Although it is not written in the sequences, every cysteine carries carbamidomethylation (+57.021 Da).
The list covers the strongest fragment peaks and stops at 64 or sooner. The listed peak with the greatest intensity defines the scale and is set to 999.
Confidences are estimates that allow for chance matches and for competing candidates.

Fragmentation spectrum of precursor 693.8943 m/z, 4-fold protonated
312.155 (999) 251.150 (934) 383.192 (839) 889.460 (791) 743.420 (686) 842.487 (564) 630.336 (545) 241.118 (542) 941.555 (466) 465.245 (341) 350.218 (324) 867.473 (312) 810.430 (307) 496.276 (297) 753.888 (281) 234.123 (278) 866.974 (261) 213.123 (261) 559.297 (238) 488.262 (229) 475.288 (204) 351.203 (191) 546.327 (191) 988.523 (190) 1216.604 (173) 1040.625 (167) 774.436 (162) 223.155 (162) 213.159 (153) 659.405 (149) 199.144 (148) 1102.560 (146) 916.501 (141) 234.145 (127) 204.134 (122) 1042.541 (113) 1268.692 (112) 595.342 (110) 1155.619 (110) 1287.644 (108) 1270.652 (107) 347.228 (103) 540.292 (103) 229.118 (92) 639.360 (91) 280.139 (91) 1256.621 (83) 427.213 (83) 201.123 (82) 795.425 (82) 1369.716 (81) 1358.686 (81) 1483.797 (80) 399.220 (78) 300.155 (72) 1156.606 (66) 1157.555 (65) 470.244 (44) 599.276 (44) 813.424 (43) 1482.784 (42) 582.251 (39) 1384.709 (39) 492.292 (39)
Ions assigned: 204.13 [y(2)], 351.20 [y(3)], 488.26 [y(4)], 559.30 [y(5)], 630.34 [y(6)], 743.42 [y(7)], 842.49 [y(8)], 941.56 [y(9)], 1040.63 [y(10)], 251.15 [b(2)], 350.22 [b(3)], 465.25 [b(4)], 753.89 [b(13) 2+], 810.43 [b(14) 2+], 866.97 [b(15) 2+], 916.50 [b(16) 2+], 223.16 [a(2)], 199.14 [int VV], 201.12 [int DI-CO], 213.16 [int LV], 229.12 [int DI], 280.14 [int AAH], 312.16 [int VDP], 867.47 [b(15) 2+ 13C]
Assignment: LHVDPENFRLLGDILVVVLAAHFGK
Est. probability: 99%
Modified residues: none | Calculated monoisotopic mass: 2771.5487 Da | Mass error: -0.2 ppm | Bond coverage: 14 of 24 | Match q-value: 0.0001 | Residues the ladder does not order: L1-H2, P5-D13, G24-K25

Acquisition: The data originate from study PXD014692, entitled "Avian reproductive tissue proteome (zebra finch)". Source species: Taeniopygia guttata. Sample details: run type: fraction series; extract: RIPA buffer protein extract, SDS-PAGE in-gel tryptic digest. Cleaved with trypsin. Mass spectrometer: Q Exactive. Fragmentation method: HCD.